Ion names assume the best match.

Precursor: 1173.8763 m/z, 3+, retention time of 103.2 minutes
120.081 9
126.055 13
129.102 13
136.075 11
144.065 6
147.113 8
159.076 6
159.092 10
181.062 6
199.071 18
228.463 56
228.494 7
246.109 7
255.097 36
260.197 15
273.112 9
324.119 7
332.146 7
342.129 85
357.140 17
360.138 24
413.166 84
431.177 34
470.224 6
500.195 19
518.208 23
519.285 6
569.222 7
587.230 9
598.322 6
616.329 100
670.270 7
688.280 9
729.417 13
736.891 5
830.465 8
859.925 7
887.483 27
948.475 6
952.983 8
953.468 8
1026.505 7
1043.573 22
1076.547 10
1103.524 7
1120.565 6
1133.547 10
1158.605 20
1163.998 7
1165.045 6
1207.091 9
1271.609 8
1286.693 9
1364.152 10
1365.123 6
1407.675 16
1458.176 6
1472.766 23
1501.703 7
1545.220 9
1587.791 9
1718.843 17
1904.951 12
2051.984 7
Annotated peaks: 120.081 -> immonium F, 129.102 -> y1-H2O, 144.065 -> b1, 147.113 -> y1, 159.076 -> int(SA), 159.092 -> immonium W, 246.109 -> int(SAS), 255.097 -> b2-H2O, 260.197 -> y2, 273.112 -> b2, 332.146 -> a3, 342.129 -> b3-H2O, 357.140 -> int(PGSD), 360.138 -> b3, 413.166 -> b4-H2O, 431.177 -> b4, 470.224 -> int(PGSDL), 500.195 -> b5-H2O, 518.208 -> b5, 519.285 -> y5, 587.230 -> b6-H2O, 598.322 -> y6-H2O, 616.329 -> y6, 688.280 -> b7-H2O, 729.417 -> y7, 736.891 -> y14++, 830.465 -> y8, 859.925 -> y16++, 887.483 -> y9, 952.983 -> y18++, 1026.505 -> y19++, 1043.573 -> y11, 1133.547 -> y21++, 1158.605 -> y12, 1207.091 -> y22++, 1271.609 -> y23++, 1286.693 -> y13, 1364.152 -> y25++, 1407.675 -> y26++, 1458.176 -> y27++, 1472.766 -> y14, 1501.703 -> y28++, 1545.220 -> y29++, 1587.791 -> y15, 1718.843 -> y16, 1904.951 -> y18, 2051.984 -> y19
Proposed peptide: [+42.0106]-TESASSTSGQEFDVFSVMDWKDGVGTLPGSDLK
Conf.: near certain, 99%
Formula: C152H231N37O57S
Mass error: +1.0 ppm
Matched intensity: 81%
Protein: Lethal(3)malignant brain tumor-like protein 3 (L3MBTL3, Q96JM7)
Residues whose order the peaks leave open: G9-Q10, D13-V14, S16-V17, G23-V24, G29-D31

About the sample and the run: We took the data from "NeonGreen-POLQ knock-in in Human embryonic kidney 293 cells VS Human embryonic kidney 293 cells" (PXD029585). In terms of species, the sample is from Homo sapiens. The sample: strain: HEK-293T; material: nuclear extract; extract: mNeonGreen-Trap immunoprecipitation. For digestion, trypsin was used. Fragmentation: HCD; instrument: Orbitrap Exploris 480.